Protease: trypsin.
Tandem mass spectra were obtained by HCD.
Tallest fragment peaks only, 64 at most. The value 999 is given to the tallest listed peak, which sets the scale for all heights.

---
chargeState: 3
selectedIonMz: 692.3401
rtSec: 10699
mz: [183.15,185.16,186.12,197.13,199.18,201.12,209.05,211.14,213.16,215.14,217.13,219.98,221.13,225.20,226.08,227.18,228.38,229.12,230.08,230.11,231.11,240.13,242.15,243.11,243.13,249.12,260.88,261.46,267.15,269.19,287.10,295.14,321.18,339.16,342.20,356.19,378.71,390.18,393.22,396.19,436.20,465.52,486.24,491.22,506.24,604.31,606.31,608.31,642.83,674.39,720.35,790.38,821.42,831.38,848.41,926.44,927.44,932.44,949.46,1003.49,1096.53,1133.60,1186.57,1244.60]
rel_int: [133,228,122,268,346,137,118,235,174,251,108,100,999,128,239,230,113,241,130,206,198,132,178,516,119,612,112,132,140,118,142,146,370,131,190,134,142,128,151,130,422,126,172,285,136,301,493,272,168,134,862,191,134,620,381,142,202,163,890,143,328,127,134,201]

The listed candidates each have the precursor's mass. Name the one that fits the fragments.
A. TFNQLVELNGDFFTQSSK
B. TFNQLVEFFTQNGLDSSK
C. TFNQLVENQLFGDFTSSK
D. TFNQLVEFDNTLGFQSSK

B, namely TFNQLVEFFTQNGLDSSK.

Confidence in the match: almost certain
Ions assigned:
mz,ion
185.16,int(LV-28)
201.12,int(VE-28)
213.16,int(LV)
221.13,a2
229.12,int(VE)
230.11,int(TQ)
231.11,b2-18
242.15,int(QL)
243.11,int(NQ)
249.12,b2
295.14,y6-17^2
321.18,y3
342.20,int(LVE)
356.19,int(NQL)
390.18,int(FNQ)
396.19,int(FFT)
436.20,y4
491.22,b4
604.31,b5
606.31,y6
720.35,y7
831.38,y8-17
848.41,y8
949.46,y9
1096.53,y10